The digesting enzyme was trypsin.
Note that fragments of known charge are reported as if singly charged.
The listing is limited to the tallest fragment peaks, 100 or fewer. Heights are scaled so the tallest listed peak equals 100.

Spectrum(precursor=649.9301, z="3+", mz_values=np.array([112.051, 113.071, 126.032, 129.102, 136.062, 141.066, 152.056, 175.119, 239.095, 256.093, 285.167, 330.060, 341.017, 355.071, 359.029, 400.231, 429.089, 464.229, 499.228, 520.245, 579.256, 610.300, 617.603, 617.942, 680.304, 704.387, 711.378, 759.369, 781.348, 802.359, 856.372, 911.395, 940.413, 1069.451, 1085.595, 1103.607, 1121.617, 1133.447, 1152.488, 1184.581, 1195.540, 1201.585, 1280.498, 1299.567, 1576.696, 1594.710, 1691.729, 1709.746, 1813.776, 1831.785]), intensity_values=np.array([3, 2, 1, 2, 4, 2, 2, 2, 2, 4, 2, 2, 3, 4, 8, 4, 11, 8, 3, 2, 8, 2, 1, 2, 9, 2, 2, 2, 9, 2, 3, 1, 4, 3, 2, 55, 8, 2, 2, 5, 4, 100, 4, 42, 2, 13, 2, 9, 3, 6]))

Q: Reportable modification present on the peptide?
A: Yes - phosphorylation on S1.

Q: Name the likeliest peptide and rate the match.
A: S[+79.9663]ADSRPQTDETTDGMTR (0.90) or SADS[+79.9663]RPQTDETTDGMTR (0.05)
Same sequence; the site is what is uncertain.

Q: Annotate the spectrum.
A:
y1+: 175.119
y4+: 464.229
y5+: 579.256
y6+: 680.304
y7+: 781.348
y14+: 1594.710
y15+: 1709.746
y14-H2O+: 1576.696
y15-H2O+: 1691.729
b2-H3PO4+: 141.066
b3-H3PO4+: 256.093
b5-H3PO4+: 499.228
b9-H3PO4+: 940.413
b10-H3PO4+: 1069.451